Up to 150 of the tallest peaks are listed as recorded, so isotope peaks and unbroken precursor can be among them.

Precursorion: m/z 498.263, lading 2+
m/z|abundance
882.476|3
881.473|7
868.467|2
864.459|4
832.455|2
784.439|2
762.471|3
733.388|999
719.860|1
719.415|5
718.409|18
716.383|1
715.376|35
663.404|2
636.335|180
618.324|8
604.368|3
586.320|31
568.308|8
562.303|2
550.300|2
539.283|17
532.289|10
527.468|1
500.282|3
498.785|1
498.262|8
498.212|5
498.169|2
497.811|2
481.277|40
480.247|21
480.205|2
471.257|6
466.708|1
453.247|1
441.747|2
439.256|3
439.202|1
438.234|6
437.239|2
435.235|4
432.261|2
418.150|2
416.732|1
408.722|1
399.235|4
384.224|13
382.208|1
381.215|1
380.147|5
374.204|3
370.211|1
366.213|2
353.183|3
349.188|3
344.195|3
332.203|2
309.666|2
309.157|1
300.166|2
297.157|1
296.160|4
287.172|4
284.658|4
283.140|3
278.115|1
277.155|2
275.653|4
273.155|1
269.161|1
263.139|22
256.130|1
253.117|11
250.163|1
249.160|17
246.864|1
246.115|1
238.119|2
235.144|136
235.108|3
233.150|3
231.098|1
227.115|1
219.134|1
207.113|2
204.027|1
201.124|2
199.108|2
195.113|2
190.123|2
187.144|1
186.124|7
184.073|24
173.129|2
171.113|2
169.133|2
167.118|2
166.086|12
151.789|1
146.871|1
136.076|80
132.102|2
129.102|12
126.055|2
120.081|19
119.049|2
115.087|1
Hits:
1. YVPPTGKSF (0.99)
Chemical formula: C48H70N10O13
Matched intensity: 86%
Source protein: Galectin-4 (LGALS4, P56470)
Residues: 213-221
Taxon: Homo sapiens
Fragment assignments: 166.086 is y1, 253.117 is y2, 381.215 is y3, 438.234 is y4, 539.283 is y5, 636.335 is y6, 733.388 is y7, 832.455 is y8, 416.732 is y8++, 263.139 is b2, 235.108 is y2-H2O, 618.324 is y6-H2O, 309.666 is y6-H2O++, 715.376 is y7-H2O, 235.144 is a2, 498.262 is precursor++, 167.118 is internal PP-CO, 171.113 is internal PT-CO, 186.124 is internal GK, 195.113 is internal PP, 199.108 is internal PT, 238.119 is internal PTG-H2O, 256.130 is internal PTG, 269.161 is internal TGK-H2O, 273.155 is internal GKS, 287.172 is internal TGK, 296.160 is internal PPT, 353.183 is internal PPTG, 374.204 is internal TGKS, 384.224 is internal PTGK, 471.257 is internal PTGKS, 481.277 is internal PPTGK, 568.308 is internal PPTGKS, 120.081 is immonium F, 136.076 is immonium Y, 716.383 is y7-H2O 13C

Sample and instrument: Source species: Homo sapiens. The peptides were not produced by a protease digestion step. MS instrument: Orbitrap Ascend.